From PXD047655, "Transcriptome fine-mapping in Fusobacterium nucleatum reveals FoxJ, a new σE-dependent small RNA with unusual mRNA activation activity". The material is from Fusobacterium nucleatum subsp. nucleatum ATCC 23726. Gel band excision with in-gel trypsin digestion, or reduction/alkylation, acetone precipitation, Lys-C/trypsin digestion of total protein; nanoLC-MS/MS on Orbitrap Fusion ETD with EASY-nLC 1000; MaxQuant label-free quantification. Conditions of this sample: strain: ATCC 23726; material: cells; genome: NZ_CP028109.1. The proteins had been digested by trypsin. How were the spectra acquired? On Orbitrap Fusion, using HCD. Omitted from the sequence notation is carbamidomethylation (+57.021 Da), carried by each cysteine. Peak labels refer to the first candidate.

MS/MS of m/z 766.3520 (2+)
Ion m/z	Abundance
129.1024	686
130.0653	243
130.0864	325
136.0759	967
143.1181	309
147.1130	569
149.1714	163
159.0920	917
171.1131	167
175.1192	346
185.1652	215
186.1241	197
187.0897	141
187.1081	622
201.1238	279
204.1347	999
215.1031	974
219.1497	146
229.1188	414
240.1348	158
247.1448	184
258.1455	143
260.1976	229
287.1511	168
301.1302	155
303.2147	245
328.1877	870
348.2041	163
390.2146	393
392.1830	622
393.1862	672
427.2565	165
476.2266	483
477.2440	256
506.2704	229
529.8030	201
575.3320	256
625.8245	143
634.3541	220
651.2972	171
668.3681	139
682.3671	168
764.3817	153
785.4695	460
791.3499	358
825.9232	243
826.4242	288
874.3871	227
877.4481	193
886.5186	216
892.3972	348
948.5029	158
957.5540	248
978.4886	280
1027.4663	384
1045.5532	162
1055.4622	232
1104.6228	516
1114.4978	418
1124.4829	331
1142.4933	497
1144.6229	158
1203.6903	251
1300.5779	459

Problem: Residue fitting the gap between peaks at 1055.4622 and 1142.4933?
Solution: Measured gap 87.0311 versus residue mass 87.0320: a match to serine (S).

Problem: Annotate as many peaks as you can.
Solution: [(129.1024, "y1-H2O"), (130.0864, "y1-NH3"), (136.0759, "Imm-Y"), (147.1130, "y1"), (159.0920, "Imm-W"), (186.1241, "y2-H2O"), (187.1081, "y2-NH3"), (204.1347, "y2"), (287.1511, "b2-NH3"), (390.2146, "y3"), (476.2266, "b4"), (477.2440, "y4"), (791.3499, "b6"), (874.3871, "b7-H2O"), (892.3972, "b7"), (1027.4663, "a8"), (1055.4622, "b8"), (1114.4978, "a9"), (1124.4829, "b9-H2O"), (1142.4933, "b9")]

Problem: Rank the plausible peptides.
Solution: FRGDWETYSWGK - high, 99%
Probably mixed in: DVIVFATPLHYKK, charge 2, m/z 765.94; its peaks: b2 215.1031, b3 328.1877, b4 427.2565, y4 575.3320, y6 785.4695, y7 886.5186, y8 957.5540, y9 1104.6228, y10 1203.6903